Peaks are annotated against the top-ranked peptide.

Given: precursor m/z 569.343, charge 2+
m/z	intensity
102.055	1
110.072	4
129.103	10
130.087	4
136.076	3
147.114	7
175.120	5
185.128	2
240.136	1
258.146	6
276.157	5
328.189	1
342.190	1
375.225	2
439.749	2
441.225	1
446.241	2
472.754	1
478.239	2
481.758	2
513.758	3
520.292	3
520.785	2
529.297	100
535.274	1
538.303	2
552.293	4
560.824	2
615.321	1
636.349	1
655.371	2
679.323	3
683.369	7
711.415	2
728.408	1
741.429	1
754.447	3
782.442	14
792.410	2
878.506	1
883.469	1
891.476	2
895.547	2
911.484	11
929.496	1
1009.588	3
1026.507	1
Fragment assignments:
mz,ion
147.114,y1
711.415,y7
782.442,y8
895.547,y9
1009.588,y10
741.429,b8
439.749,b9^2+
129.103,y1-H2O
130.087,y1-NH3
878.506,y9-NH3
560.824,precursor-NH3^2+
110.072,imm. H
Match: KNIASGVAHIK - 99%
Chemical formula: C50H88N16O14; Monoisotopic mass: 1136.6666 Da; Intensity explained: 22%; Cleavages seen: 7 of 10; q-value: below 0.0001; Source protein: Small ribosomal subunit protein uS11 (rpsK, A0A8S0XAN7); Protein positions: 14-24; Organism: Acididesulfobacillus acetoxydans

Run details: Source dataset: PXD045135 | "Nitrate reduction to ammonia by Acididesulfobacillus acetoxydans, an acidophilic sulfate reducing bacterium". Organism(s): Acididesulfobacillus acetoxydans. Recorded for this sample: strain: DSM 29876; material: cells; medium: anoxic basal medium with glycerol and yeast extract; time: mid-exponential phase; treatment: nitrate as electron acceptor (20 mM nitrate). The digest was prepared with trypsin. Spectra were recorded on Orbitrap Exploris 480 using HCD fragmentation.